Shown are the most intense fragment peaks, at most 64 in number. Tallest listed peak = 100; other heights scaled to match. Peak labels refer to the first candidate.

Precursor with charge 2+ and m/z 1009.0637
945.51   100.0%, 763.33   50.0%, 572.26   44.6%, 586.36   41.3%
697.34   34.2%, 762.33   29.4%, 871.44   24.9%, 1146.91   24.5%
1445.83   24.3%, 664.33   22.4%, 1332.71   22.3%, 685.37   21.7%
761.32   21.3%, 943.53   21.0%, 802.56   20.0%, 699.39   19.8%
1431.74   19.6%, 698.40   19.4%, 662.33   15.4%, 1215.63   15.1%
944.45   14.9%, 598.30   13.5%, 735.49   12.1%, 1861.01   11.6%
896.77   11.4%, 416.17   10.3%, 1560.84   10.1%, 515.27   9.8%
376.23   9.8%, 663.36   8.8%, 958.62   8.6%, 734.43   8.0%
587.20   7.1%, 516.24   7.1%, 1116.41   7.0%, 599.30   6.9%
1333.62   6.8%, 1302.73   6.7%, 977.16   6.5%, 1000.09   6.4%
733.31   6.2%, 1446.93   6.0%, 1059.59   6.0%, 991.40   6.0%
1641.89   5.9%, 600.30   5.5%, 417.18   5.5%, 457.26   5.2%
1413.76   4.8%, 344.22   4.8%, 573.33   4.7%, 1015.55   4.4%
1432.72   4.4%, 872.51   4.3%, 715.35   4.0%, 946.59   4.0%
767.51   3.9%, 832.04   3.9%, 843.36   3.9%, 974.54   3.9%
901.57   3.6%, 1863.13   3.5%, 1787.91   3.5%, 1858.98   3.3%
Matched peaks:
376.23 → y1 +K[TMT6plex]
586.36 → y3 +PL
715.35 → y4 +E
802.56 → y5 +S
901.57 → y6 +V
958.62 → y7 +G
1015.55 → y8 +G
1332.71 → y10 +WM
1445.83 → y11 +I
1560.84 → y12 +D
344.22 → b1 +[TMT6plex]-N
457.26 → b2 +I
572.26 → b3 +D
685.37 → b4 +I
871.44 → b5 +W
1059.59 → b7 +MG
1215.63 → b9 +GV
1302.73 → b10 +S
1431.74 → b11 +E
1641.89 → b13 +PL
697.34 → y4-H2O
1413.76 → b11-H2O
843.36 → a5
974.54 → a6
1000.09 → precursor-H2O(2+)
573.33 → b3+i
587.20 → y3+i
872.51 → b5+i
1333.62 → y10+i
1432.72 → b11+i
1446.93 → y11+i
Rank 1: [TMT6plex]-NIDIWMGGVSEPLK[TMT6plex] 0.99
Formula: C86[13C]8H151N19[15N]2O25S
Matched intensity: 44%
Backbone bonds with an ion: 12 of 13
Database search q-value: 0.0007
From protein: Myeloperoxidase (MPO, P05164)
Residues: 639-652
Species: Homo sapiens
Observed mass: 2016.113 Da
Order not shown by the fragments: P12-L13

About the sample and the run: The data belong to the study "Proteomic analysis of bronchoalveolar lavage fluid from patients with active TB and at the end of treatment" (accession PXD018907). Sample from Homo sapiens. Recorded for this sample: material: bronchoalveolar lavage fluid supernatant; mixed groups: active TB pretreatment and end of treatment in one TMT set; extract: albumin and IgG depleted, C18 StageTip fractionated peptides; fraction: fraction 6. Proteolytic enzyme: trypsin. Spectra from Orbitrap Fusion Lumos, fragmentation method CID. Expect fragment mass errors of up to 0.5 m/z.